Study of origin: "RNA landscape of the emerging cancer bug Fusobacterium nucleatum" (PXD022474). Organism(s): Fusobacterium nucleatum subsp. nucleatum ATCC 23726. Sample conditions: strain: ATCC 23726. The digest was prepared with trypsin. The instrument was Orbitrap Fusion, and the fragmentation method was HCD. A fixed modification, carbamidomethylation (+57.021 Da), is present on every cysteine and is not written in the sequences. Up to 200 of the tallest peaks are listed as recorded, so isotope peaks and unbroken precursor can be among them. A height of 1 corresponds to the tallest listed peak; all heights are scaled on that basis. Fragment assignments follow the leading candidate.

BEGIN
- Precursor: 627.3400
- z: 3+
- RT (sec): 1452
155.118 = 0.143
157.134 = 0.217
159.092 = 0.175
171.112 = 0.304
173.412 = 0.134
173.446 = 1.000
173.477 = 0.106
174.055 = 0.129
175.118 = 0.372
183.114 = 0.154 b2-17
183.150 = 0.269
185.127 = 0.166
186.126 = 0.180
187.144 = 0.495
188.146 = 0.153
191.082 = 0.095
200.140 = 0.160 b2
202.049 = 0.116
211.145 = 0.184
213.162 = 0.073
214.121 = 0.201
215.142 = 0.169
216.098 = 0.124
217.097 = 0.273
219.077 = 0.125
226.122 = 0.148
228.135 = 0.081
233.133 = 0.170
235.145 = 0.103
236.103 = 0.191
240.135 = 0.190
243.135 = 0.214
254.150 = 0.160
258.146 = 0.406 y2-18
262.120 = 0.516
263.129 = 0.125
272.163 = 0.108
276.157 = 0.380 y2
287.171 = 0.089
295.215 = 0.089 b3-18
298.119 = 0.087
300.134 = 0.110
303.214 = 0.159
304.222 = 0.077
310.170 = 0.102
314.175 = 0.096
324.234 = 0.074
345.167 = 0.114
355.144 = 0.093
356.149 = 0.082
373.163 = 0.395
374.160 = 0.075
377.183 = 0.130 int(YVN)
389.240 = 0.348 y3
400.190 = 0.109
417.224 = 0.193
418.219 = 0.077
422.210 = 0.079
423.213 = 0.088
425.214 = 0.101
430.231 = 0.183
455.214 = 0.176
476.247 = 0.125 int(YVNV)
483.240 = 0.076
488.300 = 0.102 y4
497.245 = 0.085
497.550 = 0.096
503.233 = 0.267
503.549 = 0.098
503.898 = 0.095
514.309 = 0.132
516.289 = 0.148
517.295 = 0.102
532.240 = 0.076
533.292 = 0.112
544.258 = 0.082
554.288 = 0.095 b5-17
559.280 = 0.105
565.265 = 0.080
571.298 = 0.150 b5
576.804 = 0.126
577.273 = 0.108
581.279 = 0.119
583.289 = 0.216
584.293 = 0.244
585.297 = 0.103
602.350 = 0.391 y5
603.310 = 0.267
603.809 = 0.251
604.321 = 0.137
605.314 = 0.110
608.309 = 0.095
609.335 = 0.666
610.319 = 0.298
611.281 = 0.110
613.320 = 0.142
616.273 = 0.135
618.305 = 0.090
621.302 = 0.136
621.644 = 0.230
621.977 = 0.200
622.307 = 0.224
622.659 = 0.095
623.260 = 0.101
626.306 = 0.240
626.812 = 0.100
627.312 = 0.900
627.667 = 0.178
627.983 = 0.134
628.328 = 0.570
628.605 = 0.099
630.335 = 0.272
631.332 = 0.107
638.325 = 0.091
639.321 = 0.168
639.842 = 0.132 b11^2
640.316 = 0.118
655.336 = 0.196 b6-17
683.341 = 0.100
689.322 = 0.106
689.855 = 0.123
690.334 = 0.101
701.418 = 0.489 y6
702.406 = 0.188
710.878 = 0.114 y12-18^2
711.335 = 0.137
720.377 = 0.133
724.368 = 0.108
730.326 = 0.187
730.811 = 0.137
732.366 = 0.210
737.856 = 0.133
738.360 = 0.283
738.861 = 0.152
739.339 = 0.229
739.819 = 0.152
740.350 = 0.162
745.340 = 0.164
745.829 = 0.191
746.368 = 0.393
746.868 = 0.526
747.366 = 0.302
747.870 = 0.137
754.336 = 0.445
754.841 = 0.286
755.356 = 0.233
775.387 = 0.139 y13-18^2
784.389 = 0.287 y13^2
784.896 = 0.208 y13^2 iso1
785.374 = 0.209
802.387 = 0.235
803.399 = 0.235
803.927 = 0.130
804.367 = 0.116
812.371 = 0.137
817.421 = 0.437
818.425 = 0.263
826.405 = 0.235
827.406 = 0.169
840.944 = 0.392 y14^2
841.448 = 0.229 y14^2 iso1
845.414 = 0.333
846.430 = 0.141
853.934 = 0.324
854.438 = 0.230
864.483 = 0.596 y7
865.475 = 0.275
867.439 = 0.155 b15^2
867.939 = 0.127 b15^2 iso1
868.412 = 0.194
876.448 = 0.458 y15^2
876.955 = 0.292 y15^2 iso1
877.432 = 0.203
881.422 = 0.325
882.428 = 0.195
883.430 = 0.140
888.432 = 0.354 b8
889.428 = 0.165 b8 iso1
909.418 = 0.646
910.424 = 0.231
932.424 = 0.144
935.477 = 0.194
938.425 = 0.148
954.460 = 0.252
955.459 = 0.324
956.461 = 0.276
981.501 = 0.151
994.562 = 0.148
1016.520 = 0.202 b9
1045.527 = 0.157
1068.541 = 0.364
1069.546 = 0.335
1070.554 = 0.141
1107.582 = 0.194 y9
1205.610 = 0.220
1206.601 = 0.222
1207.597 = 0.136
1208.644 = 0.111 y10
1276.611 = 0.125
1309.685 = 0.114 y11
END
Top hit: KAIEETTDKYVNVLEK, 99%
Mods: none; Mass error: +2.3 ppm; Intensity explained: 19%; Backbone bonds with an ion: 14 of 15; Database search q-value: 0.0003; From protein: Dihydrofolate synthase/folylpolyglutamate synthase (folC, D5RA58); Location: 205-220; Organism: Fusobacterium nucleatum; Neutral mass: 1878.998 Da; Stretches of unproven order: none